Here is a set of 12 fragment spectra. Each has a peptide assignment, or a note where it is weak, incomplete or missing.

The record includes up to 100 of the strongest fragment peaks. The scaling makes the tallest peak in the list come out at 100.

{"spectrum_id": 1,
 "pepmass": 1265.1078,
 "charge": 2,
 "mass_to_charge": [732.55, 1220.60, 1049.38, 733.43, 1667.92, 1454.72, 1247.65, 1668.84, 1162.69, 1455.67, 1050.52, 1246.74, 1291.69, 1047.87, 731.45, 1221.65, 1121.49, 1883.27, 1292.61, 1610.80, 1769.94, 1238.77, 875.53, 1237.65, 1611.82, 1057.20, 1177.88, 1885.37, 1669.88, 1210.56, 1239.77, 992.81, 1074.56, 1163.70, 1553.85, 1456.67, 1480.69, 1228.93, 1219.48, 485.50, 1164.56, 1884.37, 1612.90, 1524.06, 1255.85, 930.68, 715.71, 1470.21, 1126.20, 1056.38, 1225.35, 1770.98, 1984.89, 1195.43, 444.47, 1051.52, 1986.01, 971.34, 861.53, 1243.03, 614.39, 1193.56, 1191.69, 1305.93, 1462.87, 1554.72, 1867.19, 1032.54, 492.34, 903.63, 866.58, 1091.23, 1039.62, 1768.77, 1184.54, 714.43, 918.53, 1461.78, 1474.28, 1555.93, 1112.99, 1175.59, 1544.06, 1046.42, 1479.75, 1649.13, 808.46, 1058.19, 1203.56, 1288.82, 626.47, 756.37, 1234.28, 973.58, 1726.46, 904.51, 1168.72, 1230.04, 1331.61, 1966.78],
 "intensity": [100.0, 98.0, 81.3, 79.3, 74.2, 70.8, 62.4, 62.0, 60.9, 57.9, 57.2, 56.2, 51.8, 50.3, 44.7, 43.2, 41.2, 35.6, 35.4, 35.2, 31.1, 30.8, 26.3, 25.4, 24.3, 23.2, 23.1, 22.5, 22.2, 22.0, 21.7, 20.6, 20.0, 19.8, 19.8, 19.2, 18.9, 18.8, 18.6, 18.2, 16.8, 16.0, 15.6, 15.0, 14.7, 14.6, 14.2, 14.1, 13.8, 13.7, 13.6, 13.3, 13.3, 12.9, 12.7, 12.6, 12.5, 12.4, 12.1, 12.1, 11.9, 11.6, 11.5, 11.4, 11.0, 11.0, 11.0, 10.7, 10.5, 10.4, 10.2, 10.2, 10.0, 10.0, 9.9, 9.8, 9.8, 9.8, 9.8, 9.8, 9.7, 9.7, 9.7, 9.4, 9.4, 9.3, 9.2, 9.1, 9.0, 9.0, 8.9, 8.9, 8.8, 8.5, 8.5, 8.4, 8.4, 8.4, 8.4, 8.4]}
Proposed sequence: not identified

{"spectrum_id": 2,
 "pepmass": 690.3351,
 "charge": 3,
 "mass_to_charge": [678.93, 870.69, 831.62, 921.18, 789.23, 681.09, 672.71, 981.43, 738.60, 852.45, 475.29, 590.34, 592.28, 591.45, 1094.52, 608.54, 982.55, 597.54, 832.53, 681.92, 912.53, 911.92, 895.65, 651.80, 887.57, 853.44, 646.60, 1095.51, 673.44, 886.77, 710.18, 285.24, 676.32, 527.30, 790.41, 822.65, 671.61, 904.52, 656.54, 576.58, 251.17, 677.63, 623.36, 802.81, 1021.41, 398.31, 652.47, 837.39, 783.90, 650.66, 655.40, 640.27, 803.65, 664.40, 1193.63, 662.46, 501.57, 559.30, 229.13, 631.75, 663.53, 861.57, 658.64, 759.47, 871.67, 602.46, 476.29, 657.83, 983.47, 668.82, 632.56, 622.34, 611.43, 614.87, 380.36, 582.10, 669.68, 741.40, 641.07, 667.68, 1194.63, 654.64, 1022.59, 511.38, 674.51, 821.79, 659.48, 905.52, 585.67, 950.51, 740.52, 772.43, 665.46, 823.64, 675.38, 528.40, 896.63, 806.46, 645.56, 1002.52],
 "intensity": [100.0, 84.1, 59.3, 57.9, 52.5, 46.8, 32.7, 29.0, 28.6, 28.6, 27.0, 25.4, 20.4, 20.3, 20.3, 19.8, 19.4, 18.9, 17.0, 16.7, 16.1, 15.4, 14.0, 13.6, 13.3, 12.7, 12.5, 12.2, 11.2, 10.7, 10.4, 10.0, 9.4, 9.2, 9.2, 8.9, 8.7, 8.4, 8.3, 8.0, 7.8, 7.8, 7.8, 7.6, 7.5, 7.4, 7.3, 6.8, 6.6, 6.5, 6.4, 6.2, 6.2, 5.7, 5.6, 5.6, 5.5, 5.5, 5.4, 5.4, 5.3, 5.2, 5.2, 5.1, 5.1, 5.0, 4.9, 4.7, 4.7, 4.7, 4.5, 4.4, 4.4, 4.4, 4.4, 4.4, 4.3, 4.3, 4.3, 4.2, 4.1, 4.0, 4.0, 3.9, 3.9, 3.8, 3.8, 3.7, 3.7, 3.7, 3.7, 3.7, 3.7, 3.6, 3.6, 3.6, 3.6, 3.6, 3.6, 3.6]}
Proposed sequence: NNTYTPGTFAPVPDKSTMK (prob. 60%); else another sequence or form (prob. 40%)
Ion assignments: 870.69 y_16++, 921.18 y_17++, 789.23 y_15++, 681.09 b_13++, 738.60 y_14++ or b_14++, 475.29 b_4-H2O+, 911.92 y_17-H2O++, 887.57 b_17-H2O++ or y_8-H2O+, 673.44 b_6-H2O+, 229.13 b_2+, 476.29 b_4-H2O+ isotope, 674.51 b_6-H2O+ isotope, 806.46 y_7+, 1002.52 y_9+

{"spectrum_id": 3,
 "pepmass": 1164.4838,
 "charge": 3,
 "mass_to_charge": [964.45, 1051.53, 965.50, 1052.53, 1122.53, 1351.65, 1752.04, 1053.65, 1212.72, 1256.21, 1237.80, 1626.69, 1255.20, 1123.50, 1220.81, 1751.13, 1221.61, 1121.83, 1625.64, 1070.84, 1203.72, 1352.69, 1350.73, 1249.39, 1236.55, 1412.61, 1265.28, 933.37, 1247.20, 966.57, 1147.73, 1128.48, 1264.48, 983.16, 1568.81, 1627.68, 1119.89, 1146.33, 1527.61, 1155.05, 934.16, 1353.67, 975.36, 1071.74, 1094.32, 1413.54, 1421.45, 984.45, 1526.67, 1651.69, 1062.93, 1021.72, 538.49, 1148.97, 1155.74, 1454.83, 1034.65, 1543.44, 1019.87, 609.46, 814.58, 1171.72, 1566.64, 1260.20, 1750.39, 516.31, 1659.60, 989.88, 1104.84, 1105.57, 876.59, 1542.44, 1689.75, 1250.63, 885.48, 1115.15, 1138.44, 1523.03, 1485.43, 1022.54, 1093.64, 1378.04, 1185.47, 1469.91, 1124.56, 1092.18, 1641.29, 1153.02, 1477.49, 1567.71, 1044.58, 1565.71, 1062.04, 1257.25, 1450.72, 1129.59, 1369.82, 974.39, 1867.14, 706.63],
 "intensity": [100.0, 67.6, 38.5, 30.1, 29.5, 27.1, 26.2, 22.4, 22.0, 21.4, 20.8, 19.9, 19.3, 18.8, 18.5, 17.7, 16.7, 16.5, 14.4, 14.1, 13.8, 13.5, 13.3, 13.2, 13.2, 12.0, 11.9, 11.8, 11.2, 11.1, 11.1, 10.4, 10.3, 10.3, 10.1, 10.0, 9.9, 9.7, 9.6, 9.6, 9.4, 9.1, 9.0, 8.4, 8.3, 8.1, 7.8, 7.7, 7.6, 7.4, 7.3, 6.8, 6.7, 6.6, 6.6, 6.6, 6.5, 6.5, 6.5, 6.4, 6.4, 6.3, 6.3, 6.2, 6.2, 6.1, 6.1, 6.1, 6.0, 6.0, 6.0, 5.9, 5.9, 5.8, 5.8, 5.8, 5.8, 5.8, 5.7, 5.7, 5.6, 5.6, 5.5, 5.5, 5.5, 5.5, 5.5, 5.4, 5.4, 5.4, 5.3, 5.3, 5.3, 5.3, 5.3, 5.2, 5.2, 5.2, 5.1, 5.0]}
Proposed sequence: no confident match

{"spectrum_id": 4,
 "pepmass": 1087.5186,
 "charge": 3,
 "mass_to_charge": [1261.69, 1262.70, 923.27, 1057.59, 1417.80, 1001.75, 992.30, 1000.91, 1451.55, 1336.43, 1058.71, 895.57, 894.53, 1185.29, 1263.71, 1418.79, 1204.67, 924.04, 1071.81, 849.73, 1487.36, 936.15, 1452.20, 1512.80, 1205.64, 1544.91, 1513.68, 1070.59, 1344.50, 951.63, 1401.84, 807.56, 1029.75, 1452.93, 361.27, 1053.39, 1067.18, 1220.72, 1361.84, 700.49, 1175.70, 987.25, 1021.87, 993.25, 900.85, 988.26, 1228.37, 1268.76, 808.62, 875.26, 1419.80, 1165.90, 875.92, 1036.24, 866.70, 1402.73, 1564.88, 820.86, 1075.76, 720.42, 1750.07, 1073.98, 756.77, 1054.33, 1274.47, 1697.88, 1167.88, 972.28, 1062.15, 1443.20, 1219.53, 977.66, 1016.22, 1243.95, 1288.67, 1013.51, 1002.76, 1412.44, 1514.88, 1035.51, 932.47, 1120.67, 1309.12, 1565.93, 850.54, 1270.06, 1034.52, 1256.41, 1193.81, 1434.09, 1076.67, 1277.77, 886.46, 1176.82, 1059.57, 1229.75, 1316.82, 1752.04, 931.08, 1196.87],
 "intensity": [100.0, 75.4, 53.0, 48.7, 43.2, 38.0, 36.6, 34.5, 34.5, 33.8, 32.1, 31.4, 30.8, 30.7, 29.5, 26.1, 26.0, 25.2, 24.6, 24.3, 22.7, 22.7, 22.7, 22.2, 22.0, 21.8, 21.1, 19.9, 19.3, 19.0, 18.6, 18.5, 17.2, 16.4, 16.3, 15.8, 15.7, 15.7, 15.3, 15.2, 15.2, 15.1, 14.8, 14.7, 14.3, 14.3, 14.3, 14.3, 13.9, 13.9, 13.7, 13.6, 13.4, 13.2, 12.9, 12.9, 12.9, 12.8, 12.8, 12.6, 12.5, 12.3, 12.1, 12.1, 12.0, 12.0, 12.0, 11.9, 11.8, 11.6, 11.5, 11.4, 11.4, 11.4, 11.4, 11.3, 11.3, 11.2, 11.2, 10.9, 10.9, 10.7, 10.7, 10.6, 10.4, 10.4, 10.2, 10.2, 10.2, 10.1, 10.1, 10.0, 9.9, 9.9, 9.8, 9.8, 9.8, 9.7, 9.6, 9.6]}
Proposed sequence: unidentified

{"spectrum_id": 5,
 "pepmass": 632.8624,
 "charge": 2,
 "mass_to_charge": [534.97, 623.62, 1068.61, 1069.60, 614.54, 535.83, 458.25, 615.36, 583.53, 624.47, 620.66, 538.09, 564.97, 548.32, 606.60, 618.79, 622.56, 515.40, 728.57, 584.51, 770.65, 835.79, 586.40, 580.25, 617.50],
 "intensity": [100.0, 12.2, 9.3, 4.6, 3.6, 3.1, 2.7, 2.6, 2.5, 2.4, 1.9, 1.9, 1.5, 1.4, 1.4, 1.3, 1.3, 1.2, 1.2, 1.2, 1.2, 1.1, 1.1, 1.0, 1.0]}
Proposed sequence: unassigned

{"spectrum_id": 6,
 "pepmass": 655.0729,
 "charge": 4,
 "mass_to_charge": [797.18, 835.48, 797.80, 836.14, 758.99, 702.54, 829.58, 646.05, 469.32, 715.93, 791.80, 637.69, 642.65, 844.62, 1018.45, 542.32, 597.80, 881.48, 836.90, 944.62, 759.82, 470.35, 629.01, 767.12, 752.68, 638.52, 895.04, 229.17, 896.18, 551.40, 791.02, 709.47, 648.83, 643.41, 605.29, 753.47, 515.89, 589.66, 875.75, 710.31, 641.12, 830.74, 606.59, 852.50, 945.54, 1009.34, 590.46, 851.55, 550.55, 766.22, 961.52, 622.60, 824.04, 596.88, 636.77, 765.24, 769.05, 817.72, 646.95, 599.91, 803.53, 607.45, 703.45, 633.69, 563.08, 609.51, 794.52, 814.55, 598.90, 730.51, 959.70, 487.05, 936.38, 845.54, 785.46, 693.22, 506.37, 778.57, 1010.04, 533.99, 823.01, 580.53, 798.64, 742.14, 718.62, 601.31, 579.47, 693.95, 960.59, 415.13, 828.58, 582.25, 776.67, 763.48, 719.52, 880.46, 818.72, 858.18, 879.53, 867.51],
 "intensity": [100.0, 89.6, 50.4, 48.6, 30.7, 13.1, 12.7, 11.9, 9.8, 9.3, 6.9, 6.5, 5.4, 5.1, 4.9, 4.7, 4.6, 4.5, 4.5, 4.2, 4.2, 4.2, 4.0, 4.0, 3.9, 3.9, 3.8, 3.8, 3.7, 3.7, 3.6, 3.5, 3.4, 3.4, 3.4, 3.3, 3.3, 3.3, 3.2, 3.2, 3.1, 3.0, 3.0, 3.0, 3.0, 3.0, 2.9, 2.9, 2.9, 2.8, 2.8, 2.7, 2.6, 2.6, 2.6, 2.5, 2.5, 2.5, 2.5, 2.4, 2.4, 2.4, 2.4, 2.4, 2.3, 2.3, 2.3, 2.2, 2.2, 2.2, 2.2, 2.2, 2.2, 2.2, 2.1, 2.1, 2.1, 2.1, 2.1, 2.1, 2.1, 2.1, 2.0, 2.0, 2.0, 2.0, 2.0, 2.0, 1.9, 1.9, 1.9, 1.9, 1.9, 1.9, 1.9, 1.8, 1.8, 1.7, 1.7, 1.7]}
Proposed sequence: no reliable match

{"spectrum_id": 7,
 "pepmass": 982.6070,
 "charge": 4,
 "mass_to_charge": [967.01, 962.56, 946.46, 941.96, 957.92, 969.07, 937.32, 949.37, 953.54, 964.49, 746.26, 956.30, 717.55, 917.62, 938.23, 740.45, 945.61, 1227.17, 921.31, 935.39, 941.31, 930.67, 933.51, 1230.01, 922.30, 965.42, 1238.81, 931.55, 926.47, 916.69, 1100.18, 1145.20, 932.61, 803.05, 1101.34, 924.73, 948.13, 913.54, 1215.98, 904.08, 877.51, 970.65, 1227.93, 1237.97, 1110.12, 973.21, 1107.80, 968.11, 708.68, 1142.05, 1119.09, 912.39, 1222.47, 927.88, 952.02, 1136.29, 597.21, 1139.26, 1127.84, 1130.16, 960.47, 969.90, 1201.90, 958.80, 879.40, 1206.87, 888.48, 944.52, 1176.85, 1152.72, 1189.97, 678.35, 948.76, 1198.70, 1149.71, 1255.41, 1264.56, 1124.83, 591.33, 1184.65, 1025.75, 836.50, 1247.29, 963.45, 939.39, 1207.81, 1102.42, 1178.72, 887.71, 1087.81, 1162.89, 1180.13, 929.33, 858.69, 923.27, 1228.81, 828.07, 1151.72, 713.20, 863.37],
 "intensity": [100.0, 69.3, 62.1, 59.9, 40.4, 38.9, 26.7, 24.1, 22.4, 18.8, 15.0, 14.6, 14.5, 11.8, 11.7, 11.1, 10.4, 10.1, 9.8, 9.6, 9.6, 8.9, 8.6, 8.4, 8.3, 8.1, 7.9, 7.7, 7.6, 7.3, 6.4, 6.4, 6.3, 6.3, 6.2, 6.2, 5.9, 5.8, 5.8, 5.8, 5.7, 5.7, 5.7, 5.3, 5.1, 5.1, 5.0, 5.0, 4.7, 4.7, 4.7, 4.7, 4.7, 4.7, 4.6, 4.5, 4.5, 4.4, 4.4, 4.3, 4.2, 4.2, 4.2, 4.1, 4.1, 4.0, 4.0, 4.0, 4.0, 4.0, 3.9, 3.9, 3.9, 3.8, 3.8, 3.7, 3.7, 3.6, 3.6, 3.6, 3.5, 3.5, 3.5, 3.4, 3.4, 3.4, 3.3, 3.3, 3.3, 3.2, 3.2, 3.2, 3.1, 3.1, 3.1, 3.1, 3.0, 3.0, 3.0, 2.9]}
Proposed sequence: none found

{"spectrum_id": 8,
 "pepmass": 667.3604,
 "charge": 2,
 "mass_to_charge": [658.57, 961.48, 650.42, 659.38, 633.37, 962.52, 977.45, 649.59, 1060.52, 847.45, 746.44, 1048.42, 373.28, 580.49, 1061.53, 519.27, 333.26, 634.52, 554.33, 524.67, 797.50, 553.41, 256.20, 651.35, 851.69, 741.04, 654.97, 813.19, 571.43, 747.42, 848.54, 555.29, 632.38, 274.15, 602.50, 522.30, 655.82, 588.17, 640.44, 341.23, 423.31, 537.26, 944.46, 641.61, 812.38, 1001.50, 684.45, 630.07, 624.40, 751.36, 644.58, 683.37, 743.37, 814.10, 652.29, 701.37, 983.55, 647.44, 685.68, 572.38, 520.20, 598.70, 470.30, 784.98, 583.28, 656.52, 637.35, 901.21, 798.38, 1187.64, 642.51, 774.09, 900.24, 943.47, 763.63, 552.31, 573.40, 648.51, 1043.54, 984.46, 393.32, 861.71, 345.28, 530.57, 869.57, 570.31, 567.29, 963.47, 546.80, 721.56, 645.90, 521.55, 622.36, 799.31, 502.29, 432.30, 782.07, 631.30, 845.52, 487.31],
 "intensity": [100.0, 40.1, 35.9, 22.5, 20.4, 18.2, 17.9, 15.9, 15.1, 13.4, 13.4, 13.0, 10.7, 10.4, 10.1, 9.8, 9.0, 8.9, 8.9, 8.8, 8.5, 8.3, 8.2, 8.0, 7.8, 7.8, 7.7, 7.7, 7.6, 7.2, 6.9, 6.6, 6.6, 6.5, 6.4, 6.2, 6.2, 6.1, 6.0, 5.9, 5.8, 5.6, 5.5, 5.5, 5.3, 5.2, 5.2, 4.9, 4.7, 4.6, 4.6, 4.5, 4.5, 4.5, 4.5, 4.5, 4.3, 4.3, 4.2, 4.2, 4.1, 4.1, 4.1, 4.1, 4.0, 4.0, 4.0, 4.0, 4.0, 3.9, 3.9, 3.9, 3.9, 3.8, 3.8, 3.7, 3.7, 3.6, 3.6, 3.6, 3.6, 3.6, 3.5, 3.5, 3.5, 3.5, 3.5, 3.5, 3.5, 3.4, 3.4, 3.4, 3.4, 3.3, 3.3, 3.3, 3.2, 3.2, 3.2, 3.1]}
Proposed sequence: no peptide assigned

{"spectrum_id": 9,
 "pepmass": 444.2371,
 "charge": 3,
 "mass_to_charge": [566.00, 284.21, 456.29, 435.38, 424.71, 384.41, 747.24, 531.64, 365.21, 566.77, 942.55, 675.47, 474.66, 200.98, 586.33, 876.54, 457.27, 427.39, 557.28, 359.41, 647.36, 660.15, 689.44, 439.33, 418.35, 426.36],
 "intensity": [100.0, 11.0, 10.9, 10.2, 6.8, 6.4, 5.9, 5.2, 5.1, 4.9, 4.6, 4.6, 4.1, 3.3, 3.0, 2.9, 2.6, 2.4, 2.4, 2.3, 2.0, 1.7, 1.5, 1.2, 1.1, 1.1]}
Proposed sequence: no confident match

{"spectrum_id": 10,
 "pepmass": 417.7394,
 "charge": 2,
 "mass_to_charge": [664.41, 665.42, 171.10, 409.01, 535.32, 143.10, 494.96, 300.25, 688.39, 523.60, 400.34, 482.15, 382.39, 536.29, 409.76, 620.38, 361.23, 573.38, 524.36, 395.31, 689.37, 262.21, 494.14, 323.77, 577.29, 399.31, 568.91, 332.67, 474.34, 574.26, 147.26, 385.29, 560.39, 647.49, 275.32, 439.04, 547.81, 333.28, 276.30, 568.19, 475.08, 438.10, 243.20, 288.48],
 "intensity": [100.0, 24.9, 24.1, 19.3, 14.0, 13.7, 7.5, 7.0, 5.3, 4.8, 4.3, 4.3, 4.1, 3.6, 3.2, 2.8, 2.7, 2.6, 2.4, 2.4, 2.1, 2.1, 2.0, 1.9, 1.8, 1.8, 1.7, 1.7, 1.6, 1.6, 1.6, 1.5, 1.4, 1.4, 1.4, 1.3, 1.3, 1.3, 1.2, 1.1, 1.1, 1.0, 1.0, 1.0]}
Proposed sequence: AVELFQK (prob. 75%); else another sequence or form (prob. 25%)
Ion assignments: 664.41 y_5+, 665.42 y_5+ isotope, 171.10 b_2+, 409.01 p-H2O++, 535.32 y_4+, 143.10 a_2+, 300.25 b_3+, 688.39 b_6+, 382.39 y_6++, 536.29 y_4+ isotope, 395.31 b_4-H2O+, 689.37 b_6+ isotope

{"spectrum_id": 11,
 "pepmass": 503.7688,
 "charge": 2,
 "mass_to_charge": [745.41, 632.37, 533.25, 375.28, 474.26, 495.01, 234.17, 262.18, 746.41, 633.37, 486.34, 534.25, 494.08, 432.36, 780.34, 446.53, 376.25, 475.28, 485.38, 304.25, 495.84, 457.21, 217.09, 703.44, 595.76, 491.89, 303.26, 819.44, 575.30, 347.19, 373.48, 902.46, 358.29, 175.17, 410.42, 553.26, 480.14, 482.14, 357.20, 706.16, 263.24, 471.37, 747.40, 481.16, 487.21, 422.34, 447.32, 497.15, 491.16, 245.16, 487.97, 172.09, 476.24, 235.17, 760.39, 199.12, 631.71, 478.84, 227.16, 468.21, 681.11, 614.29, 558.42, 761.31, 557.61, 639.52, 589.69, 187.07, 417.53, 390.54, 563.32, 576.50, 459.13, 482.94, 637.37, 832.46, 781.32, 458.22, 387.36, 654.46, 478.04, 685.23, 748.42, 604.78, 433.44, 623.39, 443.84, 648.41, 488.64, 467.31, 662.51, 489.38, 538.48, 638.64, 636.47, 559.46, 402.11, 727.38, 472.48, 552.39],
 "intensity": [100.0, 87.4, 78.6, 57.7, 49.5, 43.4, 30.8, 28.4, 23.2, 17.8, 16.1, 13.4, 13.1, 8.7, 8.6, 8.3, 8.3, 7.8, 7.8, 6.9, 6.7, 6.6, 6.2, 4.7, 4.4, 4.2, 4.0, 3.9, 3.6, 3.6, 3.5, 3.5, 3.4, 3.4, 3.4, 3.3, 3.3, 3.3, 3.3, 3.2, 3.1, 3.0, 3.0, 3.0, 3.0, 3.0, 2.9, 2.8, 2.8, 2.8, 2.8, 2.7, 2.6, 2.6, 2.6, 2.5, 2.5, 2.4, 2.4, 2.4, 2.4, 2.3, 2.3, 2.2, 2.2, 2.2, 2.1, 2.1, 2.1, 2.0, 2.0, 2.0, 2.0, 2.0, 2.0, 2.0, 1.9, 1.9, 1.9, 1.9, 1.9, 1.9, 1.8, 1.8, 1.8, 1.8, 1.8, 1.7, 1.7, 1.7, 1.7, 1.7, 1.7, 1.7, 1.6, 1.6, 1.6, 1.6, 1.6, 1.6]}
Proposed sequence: NFLVTQER (prob. 90%)
Share of listed intensity explained: 72%
Ion assignments: 745.41 y_6+, 632.37 y_5+, 533.25 y_4+, 375.28 b_3+, 474.26 b_4+, 495.01 p-H2O++, 234.17 a_2+, 262.18 b_2+, 746.41 y_6+ isotope, 633.37 y_5+ isotope, 534.25 y_4+ isotope, 432.36 y_3+, 376.25 b_3+ isotope, 475.28 b_4+ isotope, 304.25 y_2+, 457.21 b_4-NH3+, 703.44 b_6+, 575.30 b_5+, 347.19 a_3+, 358.29 b_3-NH3+, 175.17 y_1+, 357.20 b_3-H2O+, 245.16 b_2-NH3+, 558.42 b_5-NH3+, 458.22 b_4-NH3+ isotope, 433.44 y_3+ isotope

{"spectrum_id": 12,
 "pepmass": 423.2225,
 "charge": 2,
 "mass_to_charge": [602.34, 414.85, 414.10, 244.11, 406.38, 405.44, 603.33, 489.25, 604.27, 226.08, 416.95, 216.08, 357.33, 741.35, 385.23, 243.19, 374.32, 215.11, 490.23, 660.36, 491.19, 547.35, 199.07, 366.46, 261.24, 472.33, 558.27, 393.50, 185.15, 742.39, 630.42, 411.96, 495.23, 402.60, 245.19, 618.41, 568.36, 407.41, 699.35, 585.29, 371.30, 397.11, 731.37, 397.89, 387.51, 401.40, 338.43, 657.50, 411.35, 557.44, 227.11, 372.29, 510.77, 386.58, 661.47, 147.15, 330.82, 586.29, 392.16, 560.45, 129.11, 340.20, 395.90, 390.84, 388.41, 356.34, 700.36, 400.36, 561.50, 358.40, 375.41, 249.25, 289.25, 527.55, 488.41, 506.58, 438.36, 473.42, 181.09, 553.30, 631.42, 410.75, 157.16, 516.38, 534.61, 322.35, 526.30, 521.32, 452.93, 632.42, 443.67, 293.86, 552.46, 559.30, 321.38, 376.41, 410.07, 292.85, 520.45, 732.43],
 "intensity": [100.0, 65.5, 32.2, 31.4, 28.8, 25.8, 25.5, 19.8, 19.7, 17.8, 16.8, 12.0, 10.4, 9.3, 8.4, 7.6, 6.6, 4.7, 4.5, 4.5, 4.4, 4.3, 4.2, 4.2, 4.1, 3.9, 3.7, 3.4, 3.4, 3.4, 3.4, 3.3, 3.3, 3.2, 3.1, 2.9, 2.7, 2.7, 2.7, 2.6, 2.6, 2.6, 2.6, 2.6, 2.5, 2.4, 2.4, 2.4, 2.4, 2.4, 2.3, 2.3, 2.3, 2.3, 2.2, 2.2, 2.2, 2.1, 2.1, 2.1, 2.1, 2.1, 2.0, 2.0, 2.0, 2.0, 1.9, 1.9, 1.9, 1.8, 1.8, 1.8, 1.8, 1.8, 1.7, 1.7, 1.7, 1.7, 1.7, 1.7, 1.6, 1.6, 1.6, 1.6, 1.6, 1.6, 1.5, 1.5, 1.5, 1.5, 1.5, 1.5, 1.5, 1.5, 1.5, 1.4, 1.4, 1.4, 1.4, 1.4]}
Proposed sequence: NEEVLNK (prob. 70%); else ENLDINK (prob. 15%); else another sequence or form (prob. 15%)
Ion assignments under the best match: 602.34 y_5+, 414.10 p-H2O++, 244.11 b_2+, 603.33 y_5+ isotope, 226.08 b_2-H2O+, 216.08 a_2+, 357.33 y_3-NH3+ or y_6-H2O++, 243.19 y_2-H2O+, 374.32 y_3+, 261.24 y_2+, 472.33 b_4+, 568.36 b_5-NH3+, 699.35 b_6+, 731.37 y_6+, 147.15 y_1+, 129.11 y_1-H2O+, 375.41 y_3+ isotope, 473.42 b_4+ isotope, 732.43 y_6+ isotope

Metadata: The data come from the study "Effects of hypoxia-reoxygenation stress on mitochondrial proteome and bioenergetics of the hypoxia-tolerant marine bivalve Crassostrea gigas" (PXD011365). Species of origin: Magallana gigas. Digested with trypsin. The fragment scans are low resolution (about ±0.5 m/z).